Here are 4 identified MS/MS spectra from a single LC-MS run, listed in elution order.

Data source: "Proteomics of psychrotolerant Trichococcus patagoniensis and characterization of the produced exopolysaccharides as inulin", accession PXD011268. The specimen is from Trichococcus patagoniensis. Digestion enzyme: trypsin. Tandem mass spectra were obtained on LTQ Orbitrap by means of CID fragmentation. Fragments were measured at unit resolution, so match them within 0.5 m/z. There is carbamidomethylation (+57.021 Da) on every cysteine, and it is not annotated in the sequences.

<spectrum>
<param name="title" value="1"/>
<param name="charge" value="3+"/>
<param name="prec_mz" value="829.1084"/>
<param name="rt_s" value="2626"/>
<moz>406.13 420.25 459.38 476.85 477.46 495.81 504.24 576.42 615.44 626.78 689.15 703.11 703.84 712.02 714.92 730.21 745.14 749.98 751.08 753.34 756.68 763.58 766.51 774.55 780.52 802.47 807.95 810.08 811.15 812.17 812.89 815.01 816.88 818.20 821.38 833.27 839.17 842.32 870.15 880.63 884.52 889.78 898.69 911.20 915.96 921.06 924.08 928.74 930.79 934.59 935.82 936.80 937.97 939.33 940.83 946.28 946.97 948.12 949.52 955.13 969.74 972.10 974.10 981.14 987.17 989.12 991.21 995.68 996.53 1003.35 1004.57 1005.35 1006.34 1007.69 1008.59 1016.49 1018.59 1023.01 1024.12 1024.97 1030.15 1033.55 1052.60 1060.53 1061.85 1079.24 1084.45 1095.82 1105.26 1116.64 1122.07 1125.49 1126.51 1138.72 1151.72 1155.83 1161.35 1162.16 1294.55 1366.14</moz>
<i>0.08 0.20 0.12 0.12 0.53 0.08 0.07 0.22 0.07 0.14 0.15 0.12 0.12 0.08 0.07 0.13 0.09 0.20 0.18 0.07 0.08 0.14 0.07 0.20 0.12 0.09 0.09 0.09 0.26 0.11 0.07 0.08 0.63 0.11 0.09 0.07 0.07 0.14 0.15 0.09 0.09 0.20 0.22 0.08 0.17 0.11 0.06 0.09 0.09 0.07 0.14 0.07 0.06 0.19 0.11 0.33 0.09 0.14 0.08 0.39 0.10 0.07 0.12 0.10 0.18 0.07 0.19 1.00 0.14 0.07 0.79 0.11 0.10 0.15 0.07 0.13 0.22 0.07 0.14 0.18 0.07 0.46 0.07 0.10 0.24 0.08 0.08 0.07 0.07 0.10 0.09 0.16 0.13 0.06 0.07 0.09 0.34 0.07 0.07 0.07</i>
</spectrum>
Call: QAMKDAGLTAPEIDEIILVGGSTR
Probability correct: 99%
Formula: C106H181N29O37S
Mass error: +5.6 ppm
Source protein: Chaperone protein DnaK (dnaK, A0A2T5ILN3)
Measured neutral mass: 2484.303 Da
Peak assignments: y4 = 420.25, y5 = 477.46, y6 = 576.42, y14 2+ = 749.98, y8 = 802.47, y18 2+ = 921.06, b20 2+ = 1033.55, b11 = 1084.45

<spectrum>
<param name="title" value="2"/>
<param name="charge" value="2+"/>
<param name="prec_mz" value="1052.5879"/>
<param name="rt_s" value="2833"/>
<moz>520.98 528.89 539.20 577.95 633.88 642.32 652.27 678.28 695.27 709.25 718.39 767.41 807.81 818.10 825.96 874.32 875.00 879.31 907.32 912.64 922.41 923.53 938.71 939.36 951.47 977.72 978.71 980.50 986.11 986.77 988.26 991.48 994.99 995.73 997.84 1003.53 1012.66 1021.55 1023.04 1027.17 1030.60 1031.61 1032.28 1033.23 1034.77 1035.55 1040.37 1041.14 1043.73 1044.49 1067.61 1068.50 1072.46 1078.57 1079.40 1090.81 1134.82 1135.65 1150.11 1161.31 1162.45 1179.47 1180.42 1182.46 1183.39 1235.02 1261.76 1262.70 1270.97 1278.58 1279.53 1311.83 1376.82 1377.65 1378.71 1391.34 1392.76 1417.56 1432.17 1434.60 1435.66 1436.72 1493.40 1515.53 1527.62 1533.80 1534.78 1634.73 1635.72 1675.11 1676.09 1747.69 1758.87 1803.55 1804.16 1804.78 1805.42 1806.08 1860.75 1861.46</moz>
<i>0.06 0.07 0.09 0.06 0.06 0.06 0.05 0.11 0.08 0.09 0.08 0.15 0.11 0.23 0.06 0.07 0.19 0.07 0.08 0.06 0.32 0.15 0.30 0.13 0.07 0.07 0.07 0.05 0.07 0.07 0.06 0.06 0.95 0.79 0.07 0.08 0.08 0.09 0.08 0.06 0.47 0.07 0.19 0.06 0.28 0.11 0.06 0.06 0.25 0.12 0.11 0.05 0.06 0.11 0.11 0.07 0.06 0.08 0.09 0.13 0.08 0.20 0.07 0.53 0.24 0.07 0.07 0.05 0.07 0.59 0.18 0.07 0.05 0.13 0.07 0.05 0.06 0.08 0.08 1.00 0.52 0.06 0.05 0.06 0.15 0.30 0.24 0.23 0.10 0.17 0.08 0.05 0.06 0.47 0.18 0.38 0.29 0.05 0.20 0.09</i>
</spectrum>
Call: DLGALTVGVVTRPFTFEGPK
Probability correct: 99%
Formula: C97H154N24O28
Mass error: +11.8 ppm
Source protein: Cell division protein FtsZ (ftsZ, A0A2T5IR51)
Measured neutral mass: 2103.161 Da
Peak assignments: a7 = 642.32, b7-H2O = 652.27, y6 = 678.28, b8-H2O = 709.25, y14 2+ = 767.41, y15 2+ = 818.10, y16 2+ = 874.32, b10-H2O = 907.32, y8 = 922.41, y8 M+1 = 923.53, y18 2+ = 938.71, y19 2+ = 994.99, p-H2O 2+ = 1043.73, y9 = 1078.57, y10 = 1179.47, y10 M+1 = 1180.42, b12 = 1182.46, b12 M+1 = 1183.39, y11 = 1278.58, y12 = 1377.65, y12 M+1 = 1378.71, y13-NH3 = 1417.56, y13 = 1434.60, y13 M+1 = 1435.66, b15 = 1527.62, y14 = 1533.80, y14 M+1 = 1534.78, y15 = 1634.73, y15 M+1 = 1635.72, y16 = 1747.69, b17 = 1803.55, b18 = 1860.75

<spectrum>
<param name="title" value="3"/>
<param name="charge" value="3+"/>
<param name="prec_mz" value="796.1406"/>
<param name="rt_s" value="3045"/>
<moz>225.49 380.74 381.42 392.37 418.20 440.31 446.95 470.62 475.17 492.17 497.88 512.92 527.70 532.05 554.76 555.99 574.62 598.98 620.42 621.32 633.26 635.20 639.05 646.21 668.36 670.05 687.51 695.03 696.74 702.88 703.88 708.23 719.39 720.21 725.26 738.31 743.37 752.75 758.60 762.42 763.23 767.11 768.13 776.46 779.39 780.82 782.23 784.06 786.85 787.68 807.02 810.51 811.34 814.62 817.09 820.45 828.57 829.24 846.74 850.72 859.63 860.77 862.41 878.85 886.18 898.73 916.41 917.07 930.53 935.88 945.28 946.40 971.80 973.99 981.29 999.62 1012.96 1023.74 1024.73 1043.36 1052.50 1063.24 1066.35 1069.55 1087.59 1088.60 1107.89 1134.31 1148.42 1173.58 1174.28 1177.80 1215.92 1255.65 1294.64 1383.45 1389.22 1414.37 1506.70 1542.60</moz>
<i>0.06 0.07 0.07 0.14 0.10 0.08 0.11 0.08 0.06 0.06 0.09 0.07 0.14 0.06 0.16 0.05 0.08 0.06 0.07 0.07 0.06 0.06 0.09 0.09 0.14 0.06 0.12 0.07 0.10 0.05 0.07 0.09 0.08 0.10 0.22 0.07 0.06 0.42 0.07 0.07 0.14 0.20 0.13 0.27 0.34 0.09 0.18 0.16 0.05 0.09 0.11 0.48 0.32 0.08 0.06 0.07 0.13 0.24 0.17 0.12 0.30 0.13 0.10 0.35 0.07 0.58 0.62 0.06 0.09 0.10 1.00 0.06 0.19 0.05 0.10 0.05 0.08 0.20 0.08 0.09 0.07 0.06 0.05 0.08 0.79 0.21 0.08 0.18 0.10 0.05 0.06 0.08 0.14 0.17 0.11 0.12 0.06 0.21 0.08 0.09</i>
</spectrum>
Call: VIADVGLVGFPSVGKSTLLSIVSK
Probability correct: 99%
Formula: C110H188N26O32
Mass error: +4.9 ppm
Source protein: GTPase Obg (obg, A0A2T5IKC8)
Measured neutral mass: 2385.400 Da
Peak assignments: y13 3+ = 440.31, y6 = 646.21, b7 = 668.36, y14 2+ = 708.23, y15 2+ = 782.23, y16 2+ = 810.51, b17 2+ = 814.62, y17 2+ = 859.63, y18 2+ = 916.41, y9-NH3 = 930.53, y19 2+ = 945.28, y22 2+ = 1087.59

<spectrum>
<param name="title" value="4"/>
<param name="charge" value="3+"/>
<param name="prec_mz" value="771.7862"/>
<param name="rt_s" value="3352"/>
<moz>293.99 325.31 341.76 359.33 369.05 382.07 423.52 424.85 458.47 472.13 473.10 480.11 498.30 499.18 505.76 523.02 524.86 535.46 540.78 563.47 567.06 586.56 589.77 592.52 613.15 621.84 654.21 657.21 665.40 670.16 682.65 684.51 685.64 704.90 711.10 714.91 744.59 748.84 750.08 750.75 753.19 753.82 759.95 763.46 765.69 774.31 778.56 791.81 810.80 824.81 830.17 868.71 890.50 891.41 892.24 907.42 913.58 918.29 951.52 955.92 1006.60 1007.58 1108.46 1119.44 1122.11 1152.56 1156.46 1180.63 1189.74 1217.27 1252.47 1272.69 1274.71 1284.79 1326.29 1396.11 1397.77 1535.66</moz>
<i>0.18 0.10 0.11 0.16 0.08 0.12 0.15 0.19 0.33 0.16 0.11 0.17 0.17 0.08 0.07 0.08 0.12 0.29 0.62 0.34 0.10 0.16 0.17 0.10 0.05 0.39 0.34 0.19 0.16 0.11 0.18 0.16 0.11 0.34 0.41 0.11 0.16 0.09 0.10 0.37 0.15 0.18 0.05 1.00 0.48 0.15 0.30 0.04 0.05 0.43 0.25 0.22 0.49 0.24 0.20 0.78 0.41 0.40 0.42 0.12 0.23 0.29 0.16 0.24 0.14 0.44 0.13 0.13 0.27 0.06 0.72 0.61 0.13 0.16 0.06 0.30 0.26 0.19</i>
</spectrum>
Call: GTDILVATPGRLLDLIGQGYIK
Probability correct: 90%
Formula: C105H177N27O31
Mass error: +11.4 ppm
Source protein: ATP-dependent RNA helicase CshA (C8U37_11537, A0A2T5IGJ4)
Measured neutral mass: 2312.337 Da
Peak assignments: b4-H2O = 369.05, y4 = 480.11, b13 2+ = 654.21, y6 = 665.40, p-H2O 3+ = 765.69, y7 = 778.56, b16 2+ = 824.81, y17 2+ or b10-H2O = 907.42, y9 = 1006.60